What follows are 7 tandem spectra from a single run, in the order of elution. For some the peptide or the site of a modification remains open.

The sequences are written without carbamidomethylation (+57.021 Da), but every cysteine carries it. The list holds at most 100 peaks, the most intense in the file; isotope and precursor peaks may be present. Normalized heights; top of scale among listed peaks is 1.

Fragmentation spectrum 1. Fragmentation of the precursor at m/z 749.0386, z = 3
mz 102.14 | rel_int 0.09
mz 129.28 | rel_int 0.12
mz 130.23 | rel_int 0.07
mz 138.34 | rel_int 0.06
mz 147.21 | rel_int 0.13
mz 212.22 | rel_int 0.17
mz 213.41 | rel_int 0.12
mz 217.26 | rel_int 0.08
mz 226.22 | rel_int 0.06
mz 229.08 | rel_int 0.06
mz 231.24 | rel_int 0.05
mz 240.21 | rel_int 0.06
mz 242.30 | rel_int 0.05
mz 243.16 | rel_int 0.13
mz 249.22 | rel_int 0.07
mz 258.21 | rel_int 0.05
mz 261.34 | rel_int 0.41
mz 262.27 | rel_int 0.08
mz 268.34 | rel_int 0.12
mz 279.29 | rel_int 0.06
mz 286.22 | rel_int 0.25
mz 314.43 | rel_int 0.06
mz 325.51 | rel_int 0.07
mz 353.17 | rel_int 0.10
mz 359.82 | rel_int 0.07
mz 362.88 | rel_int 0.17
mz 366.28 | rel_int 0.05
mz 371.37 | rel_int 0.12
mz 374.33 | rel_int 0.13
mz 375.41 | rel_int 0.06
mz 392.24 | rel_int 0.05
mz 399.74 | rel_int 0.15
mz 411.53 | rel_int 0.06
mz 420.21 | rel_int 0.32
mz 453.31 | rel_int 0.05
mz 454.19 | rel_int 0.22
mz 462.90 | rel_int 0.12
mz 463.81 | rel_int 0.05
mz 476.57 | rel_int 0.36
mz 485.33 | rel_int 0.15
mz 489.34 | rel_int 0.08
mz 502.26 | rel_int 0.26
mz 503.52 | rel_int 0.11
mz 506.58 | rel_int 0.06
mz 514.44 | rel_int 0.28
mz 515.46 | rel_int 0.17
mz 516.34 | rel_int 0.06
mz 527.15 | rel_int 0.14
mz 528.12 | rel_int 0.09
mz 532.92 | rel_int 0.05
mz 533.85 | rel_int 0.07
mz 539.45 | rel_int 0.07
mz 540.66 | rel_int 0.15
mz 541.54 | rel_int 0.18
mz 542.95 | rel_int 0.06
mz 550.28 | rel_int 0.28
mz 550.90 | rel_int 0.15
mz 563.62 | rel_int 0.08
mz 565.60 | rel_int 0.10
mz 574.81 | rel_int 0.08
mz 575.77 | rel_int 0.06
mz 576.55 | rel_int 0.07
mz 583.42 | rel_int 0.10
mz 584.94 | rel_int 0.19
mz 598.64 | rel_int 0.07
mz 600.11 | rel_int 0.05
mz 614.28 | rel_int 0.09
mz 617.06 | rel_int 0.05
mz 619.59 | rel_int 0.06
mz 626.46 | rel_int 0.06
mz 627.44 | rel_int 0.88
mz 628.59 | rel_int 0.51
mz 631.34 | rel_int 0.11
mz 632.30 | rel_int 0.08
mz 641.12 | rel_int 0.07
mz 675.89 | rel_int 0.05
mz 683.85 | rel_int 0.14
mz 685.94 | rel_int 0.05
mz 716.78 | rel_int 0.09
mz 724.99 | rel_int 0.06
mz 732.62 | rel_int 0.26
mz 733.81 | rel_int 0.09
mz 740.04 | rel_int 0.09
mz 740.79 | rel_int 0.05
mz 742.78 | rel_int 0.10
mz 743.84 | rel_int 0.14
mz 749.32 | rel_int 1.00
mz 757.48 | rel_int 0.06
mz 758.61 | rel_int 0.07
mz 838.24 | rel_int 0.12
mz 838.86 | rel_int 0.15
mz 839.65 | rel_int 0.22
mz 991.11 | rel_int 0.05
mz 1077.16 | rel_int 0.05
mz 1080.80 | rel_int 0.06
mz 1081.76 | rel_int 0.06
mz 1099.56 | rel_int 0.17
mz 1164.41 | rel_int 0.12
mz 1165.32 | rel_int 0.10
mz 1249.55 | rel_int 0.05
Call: IREDLPNLESSEETEQINK picked at isotope +1 45%; alternatively IREDLPN[Deamidated]LESSEETEQINK 45%
What each peak is for the leading candidate: y1-H2O (129.28), y1 (147.21), a2 (242.30), y2 (261.34), b5(2+) (314.43), b6(2+) (362.88), a3 (371.37), y3 (374.33), b7(2+) (420.21), b8(2+) (476.57), y4 (502.26), b4 (514.44), y9(2+) (539.45), b5 (627.44), y5 (631.34), y6 (732.62), y6 isotope (733.81), b9 (1080.80), b9 isotope (1081.76)

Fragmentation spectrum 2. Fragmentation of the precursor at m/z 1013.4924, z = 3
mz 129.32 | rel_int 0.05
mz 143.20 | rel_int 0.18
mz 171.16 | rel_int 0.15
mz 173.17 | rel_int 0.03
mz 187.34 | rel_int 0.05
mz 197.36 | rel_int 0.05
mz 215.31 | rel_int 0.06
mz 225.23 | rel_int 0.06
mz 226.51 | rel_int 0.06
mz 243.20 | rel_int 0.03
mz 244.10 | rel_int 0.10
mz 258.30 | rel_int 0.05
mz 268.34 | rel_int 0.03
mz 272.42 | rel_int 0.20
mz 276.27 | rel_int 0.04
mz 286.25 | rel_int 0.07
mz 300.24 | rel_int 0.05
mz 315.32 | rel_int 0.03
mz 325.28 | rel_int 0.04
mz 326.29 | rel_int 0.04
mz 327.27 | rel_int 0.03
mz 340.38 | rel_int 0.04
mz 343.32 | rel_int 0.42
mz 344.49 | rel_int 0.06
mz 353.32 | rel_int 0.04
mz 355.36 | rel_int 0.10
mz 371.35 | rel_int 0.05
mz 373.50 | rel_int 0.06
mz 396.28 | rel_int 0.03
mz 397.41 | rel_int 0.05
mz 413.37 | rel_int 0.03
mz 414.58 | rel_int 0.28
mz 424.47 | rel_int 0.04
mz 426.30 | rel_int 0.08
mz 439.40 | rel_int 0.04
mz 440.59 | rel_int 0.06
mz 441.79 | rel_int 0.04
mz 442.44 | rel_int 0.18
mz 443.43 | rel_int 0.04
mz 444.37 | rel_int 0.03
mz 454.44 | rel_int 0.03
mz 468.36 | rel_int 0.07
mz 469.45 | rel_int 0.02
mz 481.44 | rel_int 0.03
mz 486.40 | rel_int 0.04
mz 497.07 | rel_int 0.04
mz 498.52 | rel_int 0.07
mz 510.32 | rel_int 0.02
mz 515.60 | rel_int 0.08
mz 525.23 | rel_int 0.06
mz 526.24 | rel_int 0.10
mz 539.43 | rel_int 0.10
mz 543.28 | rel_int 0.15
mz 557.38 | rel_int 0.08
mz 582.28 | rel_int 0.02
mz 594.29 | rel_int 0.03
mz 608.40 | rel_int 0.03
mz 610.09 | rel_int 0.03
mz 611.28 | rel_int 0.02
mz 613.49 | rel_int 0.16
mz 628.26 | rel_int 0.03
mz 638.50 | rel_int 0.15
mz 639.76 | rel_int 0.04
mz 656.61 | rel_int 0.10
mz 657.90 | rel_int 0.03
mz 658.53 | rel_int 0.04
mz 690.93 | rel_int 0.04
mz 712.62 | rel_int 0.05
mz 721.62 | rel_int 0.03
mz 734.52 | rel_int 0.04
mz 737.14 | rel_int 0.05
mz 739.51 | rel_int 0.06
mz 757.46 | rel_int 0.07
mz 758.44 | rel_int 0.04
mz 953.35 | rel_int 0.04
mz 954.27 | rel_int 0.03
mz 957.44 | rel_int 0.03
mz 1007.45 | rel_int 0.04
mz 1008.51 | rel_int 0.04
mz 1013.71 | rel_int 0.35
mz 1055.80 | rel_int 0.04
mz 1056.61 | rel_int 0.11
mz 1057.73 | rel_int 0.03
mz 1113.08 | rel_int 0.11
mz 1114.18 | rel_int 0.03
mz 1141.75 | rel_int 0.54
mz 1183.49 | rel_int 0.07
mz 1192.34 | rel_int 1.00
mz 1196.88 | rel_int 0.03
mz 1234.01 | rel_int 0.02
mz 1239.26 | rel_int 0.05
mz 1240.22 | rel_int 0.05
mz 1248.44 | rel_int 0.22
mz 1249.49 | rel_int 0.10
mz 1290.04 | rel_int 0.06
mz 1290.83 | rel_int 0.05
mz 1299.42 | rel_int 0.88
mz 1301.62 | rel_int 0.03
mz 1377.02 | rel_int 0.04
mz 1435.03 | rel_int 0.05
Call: AVDGVTLTGIN[Deamidated]QTGDQSGQNKPGSVSSYEK 30%; alternatively AVDGVTLTGINQTGDQ[Deamidated]SGQNKPGSVSSYEK 20%; alternatively AVDGVTLTGINQTGDQSGQN[Deamidated]KPGSVSSYEK 20%; alternatively AVDGVTLTGINQ[Deamidated]TGDQSGQNKPGSVSSYEK 15%
Too few site-determining ions to place the modification firmly.
What each peak is for the leading candidate: a2 (143.20), b2 (171.16), b3-H2O (268.34), b6(2+) (272.42), y2 (276.27), b3 (286.25), b4-H2O (325.28), b4 (343.32), y3 (439.40), b5 (442.44), b5 isotope (443.43), y4 (526.24), b6 (543.28), y5 (613.49), b7-H2O (638.50), b7 (656.61), y6 (712.62), b8-H2O (739.51), b8 (757.46), b8 isotope (758.44), y20(2+) (1056.61), y21(2+) (1113.08), y22(2+) (1141.75), y23(2+) (1192.34), b26-H2O(2+) or y24(2+) (1248.44), y25(2+) (1299.42), y28(2+) (1435.03)

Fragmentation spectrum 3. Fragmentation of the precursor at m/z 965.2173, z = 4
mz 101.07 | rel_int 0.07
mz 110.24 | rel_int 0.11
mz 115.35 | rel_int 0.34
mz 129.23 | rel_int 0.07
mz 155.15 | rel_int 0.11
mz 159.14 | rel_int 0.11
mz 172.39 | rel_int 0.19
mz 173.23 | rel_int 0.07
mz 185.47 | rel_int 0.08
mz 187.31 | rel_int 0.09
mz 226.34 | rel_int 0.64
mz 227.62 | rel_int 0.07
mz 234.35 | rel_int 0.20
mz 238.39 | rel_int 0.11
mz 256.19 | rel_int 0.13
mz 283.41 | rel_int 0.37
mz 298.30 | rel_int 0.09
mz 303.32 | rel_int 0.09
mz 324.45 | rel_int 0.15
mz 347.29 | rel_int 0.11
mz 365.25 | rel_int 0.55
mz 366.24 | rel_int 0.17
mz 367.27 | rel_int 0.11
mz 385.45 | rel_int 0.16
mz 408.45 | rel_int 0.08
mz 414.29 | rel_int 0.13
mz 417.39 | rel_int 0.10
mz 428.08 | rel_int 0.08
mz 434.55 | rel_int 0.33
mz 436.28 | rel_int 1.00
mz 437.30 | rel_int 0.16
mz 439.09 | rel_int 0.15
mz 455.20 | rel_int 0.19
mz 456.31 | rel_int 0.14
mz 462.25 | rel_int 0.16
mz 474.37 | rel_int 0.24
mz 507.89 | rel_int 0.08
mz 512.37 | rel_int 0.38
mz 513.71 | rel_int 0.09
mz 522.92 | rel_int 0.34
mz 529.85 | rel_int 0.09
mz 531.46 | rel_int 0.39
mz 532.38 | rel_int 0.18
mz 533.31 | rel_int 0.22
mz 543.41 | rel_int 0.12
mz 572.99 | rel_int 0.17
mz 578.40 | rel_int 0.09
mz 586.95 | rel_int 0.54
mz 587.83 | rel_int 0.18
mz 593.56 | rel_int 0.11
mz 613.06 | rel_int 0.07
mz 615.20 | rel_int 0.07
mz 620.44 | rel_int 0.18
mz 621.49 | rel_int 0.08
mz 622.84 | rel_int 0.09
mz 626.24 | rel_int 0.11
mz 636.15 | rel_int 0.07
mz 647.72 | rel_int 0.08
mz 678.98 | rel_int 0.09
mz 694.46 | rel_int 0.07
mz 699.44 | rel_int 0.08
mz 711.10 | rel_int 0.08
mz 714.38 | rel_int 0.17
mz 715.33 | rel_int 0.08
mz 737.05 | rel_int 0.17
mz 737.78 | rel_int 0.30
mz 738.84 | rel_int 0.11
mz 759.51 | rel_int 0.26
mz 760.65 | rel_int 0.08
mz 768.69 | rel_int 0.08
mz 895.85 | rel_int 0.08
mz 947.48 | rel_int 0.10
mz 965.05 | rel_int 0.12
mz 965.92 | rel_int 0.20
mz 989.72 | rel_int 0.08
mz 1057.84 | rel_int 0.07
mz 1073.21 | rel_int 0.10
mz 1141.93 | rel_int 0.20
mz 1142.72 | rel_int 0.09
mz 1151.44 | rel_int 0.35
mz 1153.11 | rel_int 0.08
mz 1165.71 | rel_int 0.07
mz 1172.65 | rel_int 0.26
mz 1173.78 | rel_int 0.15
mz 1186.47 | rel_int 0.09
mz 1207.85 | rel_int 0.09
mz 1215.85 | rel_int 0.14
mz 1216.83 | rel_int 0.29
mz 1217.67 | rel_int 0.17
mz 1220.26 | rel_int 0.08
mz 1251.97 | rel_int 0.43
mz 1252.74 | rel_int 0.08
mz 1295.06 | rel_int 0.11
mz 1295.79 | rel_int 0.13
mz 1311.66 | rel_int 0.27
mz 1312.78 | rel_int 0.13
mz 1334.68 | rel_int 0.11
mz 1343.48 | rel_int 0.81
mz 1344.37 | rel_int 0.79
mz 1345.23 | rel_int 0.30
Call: VQHAPPEMGPQPSAEASWQ[Deamidated]FFM[Oxidation]SDKPLNLSVSLSK 50%; alternatively VQHAPPEMGPQPSAEASWQFFM[Oxidation]SDKPLN[Deamidated]LSVSLSK 35%
Too few site-determining ions to place the modification firmly.
What each peak is for the leading candidate: immonium H (110.24), y1-H2O (129.23), immonium W (159.14), y2 (234.35), y3 (347.29), b3 (365.25), b3 isotope (366.24), y4-NH3 (417.39), y4 (434.55), b4 (436.28), b4 isotope (437.30), b9(2+) (474.37), b10(2+) (522.92), y5 or b5 (533.31), b11(2+) (586.95), y11(2+) (593.56), y6 (620.44), y6 isotope (621.49), b13(2+) (678.98), y13(2+) (694.46), b14(2+) (714.38), b7 (759.51), b7 isotope (760.65), b9 (947.48), y10 (1057.84), y20(2+) (1151.44), b11 (1172.65), b11 isotope (1173.78), y22(2+) (1251.97), y23(2+) (1295.06), y24(2+) (1343.48)

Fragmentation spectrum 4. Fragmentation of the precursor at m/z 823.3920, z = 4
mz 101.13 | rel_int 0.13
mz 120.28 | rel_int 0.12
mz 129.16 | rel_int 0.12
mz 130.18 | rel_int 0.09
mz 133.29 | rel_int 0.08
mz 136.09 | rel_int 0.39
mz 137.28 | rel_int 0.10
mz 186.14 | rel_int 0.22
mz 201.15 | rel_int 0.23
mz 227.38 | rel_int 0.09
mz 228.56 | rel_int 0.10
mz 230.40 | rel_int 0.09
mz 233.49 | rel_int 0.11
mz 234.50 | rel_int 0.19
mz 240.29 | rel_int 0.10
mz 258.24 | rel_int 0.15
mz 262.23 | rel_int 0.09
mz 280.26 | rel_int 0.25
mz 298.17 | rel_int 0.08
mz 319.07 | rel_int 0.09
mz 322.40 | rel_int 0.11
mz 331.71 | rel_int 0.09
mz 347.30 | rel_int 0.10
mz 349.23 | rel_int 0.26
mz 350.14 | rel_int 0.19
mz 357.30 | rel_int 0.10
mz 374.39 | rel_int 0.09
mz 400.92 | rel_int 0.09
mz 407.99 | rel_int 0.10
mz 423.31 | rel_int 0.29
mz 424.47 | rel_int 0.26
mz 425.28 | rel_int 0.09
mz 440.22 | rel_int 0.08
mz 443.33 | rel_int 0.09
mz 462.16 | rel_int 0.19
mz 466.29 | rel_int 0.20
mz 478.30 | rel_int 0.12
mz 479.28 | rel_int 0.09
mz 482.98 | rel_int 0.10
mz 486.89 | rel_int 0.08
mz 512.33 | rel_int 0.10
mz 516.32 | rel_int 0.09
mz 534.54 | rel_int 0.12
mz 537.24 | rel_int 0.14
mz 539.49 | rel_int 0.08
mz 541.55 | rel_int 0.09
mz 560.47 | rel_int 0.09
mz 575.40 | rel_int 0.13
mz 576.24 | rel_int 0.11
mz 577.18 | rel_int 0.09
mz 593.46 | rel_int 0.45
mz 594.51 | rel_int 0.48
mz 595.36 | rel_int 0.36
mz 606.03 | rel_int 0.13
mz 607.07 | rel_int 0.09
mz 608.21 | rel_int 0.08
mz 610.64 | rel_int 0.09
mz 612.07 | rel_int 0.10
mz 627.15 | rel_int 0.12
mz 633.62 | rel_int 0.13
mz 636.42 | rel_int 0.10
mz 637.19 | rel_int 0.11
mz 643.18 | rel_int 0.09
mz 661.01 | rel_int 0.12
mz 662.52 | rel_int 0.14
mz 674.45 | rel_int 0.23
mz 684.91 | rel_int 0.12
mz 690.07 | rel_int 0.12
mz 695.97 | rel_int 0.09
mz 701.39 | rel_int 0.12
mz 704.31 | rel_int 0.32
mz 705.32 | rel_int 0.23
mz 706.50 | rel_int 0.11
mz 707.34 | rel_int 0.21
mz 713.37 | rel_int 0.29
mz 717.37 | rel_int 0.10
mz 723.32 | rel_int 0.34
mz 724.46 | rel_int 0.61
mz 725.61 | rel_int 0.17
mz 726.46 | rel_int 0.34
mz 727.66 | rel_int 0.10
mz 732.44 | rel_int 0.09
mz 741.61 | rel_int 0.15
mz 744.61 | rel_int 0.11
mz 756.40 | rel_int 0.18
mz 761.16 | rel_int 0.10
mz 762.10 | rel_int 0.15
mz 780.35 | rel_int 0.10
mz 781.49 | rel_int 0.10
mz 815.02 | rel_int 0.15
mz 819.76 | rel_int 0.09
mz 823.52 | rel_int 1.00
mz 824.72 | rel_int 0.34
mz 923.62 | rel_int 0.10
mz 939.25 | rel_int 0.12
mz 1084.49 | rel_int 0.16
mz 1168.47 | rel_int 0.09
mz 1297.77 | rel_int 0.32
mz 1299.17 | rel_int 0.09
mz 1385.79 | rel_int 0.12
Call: GQEHTIDELKQDSFPISLEQAVTDAAMTSK picked at isotope +1 60%; alternatively GQEHTIDELKQDSFPISLEQ[Deamidated]AVTDAAMTSK 20%; alternatively GQEHTIDELKQ[Deamidated]DSFPISLEQAVTDAAMTSK 5%
What each peak is for the leading candidate: immonium F (120.28), y1-H2O (129.16), b2 (186.14), b3-NH3 (298.17), y4 (466.29), b9(2+) (512.33), y5 (537.24), y7 (723.32), y14(2+) (726.46), b13(2+) (741.61), b14(2+) (815.02), y9 (923.62), b19(2+) (1084.49)

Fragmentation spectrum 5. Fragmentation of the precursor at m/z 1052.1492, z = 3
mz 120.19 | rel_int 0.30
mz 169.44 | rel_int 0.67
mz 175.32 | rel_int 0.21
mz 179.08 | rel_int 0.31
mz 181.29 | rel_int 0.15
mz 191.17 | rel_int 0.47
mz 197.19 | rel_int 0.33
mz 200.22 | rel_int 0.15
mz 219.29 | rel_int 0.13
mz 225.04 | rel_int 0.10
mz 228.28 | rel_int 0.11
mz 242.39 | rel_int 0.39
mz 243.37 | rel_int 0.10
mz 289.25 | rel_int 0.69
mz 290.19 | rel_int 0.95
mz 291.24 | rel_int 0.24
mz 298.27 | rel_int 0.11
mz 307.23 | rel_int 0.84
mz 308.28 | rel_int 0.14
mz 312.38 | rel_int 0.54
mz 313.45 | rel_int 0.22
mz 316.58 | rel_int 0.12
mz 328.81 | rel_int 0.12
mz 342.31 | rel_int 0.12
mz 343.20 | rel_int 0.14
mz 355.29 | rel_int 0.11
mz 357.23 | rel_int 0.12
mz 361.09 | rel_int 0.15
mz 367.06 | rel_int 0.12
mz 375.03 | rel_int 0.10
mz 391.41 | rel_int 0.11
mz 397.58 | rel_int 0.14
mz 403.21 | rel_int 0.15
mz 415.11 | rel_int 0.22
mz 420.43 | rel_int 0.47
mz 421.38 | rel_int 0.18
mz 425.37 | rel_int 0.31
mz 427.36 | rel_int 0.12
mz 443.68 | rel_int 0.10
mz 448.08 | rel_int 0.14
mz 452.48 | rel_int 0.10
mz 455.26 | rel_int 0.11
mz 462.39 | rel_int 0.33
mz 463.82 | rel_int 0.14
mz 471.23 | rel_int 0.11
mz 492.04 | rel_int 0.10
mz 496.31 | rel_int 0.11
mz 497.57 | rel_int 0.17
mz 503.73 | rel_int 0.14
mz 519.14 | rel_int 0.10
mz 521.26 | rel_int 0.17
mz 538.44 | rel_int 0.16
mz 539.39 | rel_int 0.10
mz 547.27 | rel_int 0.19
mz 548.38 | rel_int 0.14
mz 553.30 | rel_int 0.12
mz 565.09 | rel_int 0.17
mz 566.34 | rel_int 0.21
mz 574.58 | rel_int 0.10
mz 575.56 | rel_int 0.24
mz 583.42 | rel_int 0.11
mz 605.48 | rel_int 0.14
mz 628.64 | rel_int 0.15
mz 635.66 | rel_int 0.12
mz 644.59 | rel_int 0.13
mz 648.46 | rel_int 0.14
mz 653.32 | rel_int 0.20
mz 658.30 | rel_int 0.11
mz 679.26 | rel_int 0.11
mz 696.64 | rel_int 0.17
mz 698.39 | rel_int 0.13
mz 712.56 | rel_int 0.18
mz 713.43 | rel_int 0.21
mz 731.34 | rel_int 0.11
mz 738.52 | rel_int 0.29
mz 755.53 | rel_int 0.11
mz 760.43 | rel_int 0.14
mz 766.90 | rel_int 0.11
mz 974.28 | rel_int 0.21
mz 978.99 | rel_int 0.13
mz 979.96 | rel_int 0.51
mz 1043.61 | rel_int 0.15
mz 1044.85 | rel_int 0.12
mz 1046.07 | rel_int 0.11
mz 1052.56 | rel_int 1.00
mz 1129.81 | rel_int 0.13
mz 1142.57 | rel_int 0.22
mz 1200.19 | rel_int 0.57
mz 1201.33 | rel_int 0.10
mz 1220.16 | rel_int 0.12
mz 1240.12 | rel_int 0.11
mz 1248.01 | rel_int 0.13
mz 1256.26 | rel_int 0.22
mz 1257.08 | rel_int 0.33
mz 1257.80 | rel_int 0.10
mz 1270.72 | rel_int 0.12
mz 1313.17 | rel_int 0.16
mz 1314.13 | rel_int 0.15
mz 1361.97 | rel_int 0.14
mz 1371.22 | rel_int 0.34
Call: AFPVDLLDN[Deamidated]CTHEELENSSEDYLSSLR 75%; alternatively AFPVDLLDNCTHEELENSSEDYLSSLR picked at isotope +1 5%
The 1 Da shift has two readings: isotope or deamidation.
What each peak is for the leading candidate: immonium F (120.19), y1 (175.32), a2 (191.17), b2 (219.29), b3-H2O (298.27), y4 (462.39), y8(2+) (492.04), y5 (575.56), y6 (738.52), b18(2+) (1043.61), y19(2+) or b20-H2O(2+) (1142.57), y20(2+) (1200.19), y11 (1270.72), y22(2+) (1313.17)

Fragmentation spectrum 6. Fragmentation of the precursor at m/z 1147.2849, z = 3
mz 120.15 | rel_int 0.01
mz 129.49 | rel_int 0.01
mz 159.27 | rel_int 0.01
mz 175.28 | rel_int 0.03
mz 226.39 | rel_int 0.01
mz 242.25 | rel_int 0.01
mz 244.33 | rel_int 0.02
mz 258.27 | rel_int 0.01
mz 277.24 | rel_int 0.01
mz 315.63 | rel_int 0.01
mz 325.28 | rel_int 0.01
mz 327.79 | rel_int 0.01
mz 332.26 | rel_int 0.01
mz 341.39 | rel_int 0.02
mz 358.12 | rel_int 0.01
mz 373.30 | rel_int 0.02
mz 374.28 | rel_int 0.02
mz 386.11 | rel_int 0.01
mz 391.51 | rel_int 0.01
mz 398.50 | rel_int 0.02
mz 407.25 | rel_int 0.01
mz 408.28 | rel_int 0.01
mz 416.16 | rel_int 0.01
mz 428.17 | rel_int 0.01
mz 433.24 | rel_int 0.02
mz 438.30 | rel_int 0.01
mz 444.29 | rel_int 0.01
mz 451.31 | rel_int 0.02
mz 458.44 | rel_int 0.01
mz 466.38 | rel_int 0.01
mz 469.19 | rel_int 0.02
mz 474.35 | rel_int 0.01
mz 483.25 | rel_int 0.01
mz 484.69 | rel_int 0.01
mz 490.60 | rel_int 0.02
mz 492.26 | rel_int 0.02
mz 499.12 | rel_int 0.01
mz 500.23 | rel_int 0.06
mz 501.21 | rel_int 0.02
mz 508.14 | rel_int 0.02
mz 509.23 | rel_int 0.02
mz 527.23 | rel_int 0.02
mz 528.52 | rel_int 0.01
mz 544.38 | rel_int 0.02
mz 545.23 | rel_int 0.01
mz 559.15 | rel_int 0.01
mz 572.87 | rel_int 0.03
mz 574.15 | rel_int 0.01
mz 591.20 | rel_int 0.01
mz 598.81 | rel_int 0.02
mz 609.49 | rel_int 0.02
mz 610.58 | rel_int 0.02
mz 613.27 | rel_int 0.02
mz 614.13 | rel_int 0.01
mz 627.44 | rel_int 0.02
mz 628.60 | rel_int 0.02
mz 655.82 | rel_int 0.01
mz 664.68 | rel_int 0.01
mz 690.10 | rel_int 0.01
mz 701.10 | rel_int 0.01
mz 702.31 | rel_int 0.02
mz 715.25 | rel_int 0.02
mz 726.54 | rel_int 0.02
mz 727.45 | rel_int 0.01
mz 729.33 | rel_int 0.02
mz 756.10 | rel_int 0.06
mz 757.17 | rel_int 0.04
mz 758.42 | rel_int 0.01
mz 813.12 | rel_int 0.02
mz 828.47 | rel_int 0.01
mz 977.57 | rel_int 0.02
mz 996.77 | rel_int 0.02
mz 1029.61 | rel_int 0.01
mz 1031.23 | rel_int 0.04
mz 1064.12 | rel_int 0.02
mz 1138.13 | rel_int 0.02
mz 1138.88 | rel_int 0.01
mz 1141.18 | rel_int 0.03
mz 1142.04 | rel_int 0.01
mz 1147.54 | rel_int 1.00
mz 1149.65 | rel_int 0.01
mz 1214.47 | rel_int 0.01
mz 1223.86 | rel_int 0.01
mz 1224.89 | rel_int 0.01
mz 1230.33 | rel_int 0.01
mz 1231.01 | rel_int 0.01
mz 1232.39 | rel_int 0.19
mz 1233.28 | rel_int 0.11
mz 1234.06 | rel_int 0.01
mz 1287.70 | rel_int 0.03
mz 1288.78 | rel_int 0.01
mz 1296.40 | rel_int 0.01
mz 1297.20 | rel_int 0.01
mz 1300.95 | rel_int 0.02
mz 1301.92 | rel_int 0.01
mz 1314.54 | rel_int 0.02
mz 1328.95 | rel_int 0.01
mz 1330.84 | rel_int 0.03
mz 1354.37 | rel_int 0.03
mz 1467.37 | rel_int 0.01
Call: YSVTGPGADQPPTGIFIINPISGQLSVTKPLDR picked at isotope +1 80%
What each peak is: immonium F (120.15), y1 (175.28), y3-NH3 (386.11), b4-H2O (433.24), b4 (451.31), y4-NH3 (483.25), y4 (500.23), y4 isotope (501.21), b5 (508.14), b8-H2O (715.25), y6 (729.33), y14(2+) (756.10), y15(2+) (813.12), y7 (828.47), prec-H2O(3+) (1141.18), y23(2+) (1232.39), y24(2+) (1296.40)

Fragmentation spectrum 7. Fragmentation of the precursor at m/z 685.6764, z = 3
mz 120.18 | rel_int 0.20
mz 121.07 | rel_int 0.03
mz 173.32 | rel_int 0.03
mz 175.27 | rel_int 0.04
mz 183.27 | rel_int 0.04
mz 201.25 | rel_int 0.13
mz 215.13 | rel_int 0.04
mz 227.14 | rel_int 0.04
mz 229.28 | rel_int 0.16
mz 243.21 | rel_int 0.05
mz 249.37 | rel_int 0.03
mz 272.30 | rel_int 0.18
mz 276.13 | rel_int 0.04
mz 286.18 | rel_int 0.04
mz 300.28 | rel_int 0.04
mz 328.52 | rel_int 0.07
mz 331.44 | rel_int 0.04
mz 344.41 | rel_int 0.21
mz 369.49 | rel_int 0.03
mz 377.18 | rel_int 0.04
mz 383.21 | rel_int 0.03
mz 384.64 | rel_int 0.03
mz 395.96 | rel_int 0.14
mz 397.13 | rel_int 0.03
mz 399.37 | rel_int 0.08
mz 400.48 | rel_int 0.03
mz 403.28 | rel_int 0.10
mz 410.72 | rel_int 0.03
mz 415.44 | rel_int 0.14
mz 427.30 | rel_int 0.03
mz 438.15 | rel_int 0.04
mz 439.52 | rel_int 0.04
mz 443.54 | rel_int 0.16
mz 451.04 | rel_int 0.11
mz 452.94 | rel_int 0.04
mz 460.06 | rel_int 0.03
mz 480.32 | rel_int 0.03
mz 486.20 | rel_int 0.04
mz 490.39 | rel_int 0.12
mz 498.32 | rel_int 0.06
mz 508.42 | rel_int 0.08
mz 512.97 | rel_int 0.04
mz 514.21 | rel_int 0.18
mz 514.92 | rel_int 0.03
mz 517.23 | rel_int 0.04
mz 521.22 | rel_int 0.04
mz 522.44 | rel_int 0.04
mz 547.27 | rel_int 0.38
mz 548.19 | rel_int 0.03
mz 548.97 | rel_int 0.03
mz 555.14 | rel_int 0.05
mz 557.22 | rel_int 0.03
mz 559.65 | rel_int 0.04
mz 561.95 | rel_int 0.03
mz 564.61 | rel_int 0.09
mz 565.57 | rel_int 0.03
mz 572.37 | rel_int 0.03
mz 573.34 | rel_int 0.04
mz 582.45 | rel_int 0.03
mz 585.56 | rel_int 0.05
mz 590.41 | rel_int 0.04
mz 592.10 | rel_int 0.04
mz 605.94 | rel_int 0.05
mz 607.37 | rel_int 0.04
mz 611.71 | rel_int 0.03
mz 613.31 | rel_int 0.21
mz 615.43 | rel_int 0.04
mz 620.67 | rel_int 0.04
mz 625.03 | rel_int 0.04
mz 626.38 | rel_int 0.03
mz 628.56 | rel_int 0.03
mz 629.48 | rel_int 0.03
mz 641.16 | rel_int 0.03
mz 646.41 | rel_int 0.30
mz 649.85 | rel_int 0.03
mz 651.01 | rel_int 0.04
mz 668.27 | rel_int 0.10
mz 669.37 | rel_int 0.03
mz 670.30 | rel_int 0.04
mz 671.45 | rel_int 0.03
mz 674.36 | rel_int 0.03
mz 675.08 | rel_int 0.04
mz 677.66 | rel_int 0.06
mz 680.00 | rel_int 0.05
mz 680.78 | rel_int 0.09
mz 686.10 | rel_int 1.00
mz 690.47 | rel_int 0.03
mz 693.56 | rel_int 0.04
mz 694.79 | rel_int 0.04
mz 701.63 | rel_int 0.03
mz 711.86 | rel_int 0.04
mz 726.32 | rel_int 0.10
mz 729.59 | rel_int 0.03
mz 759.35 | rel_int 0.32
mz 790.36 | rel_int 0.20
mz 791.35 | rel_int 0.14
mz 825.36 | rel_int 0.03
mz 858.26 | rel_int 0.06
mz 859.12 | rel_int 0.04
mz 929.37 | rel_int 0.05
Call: LDVATDNFFQNPELYIR 90%
What each peak is: immonium F (120.18), y1 (175.27), a2 (201.25), b2 (229.28), a3 (300.28), y6(2+) (395.96), b4 (399.37), b4 isotope (400.48), y8(2+) (517.23), y4 (564.61), y4 isotope (565.57), y9(2+) (590.41), b6 (615.43), prec-H2O(3+) (680.00), y5 (693.56), b7 (729.59), y6 (790.36)

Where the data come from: The study covers Homo sapiens and Mus musculus. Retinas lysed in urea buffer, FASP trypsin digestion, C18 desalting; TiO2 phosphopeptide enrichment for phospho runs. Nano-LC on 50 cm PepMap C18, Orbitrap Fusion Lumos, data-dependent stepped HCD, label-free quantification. Experimental condition: genotype: Abca4-/-Rdh8-/- double knockout; material: retina. Proteins were digested with trypsin. Spectra were acquired by HCD fragmentation; the instrument was Orbitrap Fusion Lumos. Fragments were measured at unit resolution, so match them within 0.5 m/z.